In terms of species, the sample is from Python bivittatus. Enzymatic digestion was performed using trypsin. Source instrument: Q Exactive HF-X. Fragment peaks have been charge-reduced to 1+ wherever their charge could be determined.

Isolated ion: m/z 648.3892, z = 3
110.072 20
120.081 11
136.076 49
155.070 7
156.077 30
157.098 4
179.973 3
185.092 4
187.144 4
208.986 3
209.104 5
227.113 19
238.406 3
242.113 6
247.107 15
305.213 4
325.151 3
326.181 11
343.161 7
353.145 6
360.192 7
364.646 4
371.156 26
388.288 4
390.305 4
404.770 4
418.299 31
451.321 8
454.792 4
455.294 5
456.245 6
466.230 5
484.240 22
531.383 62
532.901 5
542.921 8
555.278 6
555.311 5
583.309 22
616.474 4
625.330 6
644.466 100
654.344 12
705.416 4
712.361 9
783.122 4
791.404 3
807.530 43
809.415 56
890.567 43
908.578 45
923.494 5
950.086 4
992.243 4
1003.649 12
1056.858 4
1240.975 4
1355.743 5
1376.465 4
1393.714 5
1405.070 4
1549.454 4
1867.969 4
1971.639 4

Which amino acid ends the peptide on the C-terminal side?
Histidine, i.e. H.

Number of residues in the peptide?
Its length is 15 residues.

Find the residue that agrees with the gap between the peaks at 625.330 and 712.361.
The spacing of 87.031 matches serine (S), whose residue mass is 87.032.

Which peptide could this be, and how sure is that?
[+304.2071]-LLLYTILPSGELVAH
Estimated confidence: 99%

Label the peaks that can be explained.
ion	m/z
imm(H)	110.07
imm(Y)	136.08
y1	156.08
internal-PS-CO	157.10
internal-PS	185.09
y2-H2O	209.10
y2	227.11
internal-PSG	242.11
cleaved tag	305.21
y3	326.18
internal-PSGE	371.16
a1	390.31
b1	418.30
internal-PSGEL	484.24
b2	531.38
internal-PSGELV	583.31
a3	616.47
y6	625.33
b3	644.47
y7	712.36
y8-H2O	791.40
b4	807.53
y8	809.42
b5-H2O	890.57
b5	908.58
b6-H2O	1003.65

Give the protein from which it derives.
Alpha-2-macroglobulin-like (LOC103048567, A0A9F5J193), residues 563 to 577; number of other genes with the same peptide: 1.